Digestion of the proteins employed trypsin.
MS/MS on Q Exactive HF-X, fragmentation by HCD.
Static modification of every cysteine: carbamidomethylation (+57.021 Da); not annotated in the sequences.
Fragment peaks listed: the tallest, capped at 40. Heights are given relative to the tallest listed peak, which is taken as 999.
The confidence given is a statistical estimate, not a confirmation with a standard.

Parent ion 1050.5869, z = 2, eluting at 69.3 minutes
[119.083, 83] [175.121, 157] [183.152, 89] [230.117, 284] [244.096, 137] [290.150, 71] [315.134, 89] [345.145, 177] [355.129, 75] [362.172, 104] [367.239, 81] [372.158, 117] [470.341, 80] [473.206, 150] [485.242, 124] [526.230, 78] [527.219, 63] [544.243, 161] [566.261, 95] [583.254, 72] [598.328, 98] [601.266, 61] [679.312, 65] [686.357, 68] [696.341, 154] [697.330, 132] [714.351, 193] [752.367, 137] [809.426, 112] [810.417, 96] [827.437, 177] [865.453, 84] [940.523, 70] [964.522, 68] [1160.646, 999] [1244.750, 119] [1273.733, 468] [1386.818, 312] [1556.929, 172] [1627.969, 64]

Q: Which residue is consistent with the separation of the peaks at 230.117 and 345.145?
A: Gap: 115.028 | Match: aspartate (D) | Residue mass: 115.027

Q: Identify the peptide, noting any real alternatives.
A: TQDQAGLIIPVVISVFEDR
P(correct): 0.99
Also possible: none found

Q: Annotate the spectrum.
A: 175.121 (y1) | 230.117 (b2) | 244.096 (internal QD) | 290.150 (y2) | 315.134 (internal DQA) | 345.145 (b3) | 372.158 (internal QDQ) | 473.206 (b4) | 526.230 (b5-H2O) | 527.219 (b5-NH3) | 544.243 (b5) | 566.261 (y4) | 583.254 (b6-H2O) | 601.266 (b6) | 686.357 (a7) | 696.341 (b7-H2O) | 697.330 (b7-NH3) | 714.351 (b7) | 752.367 (y6) | 809.426 (b8-H2O) | 810.417 (b8-NH3) | 827.437 (b8) | 865.453 (y7) | 940.523 (b9) | 964.522 (y8) | 1160.646 (y10) | 1273.733 (y11) | 1386.818 (y12) | 1556.929 (y14) | 1627.969 (y15)

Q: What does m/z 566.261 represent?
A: m/z 566.261 is due to y4, that is, the last 4 residues (FEDR), charge 1+.

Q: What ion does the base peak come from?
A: m/z 1160.646 is due to y10, that is, the last 10 residues (PVVISVFEDR), charge 1+.